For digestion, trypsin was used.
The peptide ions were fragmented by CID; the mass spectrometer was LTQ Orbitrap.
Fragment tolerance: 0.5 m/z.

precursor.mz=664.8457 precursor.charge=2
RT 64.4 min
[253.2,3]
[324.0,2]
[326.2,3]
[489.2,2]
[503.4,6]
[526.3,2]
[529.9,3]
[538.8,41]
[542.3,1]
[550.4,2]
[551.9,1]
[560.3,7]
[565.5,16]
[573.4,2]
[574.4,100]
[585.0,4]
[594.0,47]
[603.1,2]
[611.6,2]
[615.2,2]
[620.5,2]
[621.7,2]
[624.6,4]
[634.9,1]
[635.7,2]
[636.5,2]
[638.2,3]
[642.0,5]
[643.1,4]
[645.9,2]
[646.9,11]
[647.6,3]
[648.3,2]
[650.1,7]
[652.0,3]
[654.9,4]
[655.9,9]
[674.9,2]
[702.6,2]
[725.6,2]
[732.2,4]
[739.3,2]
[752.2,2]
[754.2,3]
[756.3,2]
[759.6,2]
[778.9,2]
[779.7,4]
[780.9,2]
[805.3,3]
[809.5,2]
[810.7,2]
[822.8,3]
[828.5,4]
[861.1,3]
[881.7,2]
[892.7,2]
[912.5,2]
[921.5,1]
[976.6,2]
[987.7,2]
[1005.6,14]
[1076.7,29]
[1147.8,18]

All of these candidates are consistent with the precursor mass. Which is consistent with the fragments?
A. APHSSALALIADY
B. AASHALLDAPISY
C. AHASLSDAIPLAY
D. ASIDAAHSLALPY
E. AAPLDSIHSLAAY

E, sequence AAPLDSIHSLAAY.

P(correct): 0.99
Identified fragments: 253.2: y2, 976.6: y9, 594.0: y11^2, 1005.6: b10, 1076.7: b11, 538.8: b11^2, 1147.8: b12, 574.4: b12^2, 565.5: b12-H2O^2, 655.9: p-H2O^2